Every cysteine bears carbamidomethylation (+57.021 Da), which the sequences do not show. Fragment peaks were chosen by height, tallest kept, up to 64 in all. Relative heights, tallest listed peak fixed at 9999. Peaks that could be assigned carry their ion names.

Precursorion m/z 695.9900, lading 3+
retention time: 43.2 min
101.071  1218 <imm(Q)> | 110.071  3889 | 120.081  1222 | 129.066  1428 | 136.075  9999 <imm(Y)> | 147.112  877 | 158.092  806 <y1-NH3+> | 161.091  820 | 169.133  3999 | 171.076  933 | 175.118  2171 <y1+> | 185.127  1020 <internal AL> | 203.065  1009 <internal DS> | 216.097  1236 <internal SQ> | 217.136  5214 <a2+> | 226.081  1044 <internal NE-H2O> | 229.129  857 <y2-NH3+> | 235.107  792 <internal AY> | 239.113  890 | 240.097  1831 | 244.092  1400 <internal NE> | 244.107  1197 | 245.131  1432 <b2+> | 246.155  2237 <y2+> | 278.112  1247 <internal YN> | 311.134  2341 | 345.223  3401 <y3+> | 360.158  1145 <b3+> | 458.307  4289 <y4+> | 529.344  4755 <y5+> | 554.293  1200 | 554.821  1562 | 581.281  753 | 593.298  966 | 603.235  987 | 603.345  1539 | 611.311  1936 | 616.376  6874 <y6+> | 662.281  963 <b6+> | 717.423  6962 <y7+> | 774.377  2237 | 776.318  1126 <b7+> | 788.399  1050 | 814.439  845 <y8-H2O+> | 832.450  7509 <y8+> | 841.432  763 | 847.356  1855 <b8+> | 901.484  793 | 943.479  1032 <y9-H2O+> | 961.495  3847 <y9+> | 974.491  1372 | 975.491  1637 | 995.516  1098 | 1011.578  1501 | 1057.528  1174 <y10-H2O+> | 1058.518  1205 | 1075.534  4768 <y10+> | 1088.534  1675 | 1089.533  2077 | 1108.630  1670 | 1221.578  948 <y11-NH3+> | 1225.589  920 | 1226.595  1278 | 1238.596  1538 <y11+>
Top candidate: IMDSSQNAYNEDTSALVAR as its M+1 isotope
ID confidence: 90%
Modified residues: none
Molecular formula: C85H137N25O34S
Taxon: Homo sapiens
Residues whose order the peaks leave open: I1-M2, S4-Q6

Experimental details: The sample was sourced from Homo sapiens. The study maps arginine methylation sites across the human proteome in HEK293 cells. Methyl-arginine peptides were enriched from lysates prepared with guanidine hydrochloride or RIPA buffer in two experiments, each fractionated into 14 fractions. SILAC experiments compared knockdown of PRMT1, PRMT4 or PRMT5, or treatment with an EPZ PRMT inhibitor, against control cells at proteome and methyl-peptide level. Sample details: strain: HEK293; material: cells; extract: total proteome; method: SILAC labelling; fraction: 02. The digesting enzyme was trypsin. Ion dissociation was performed by HCD.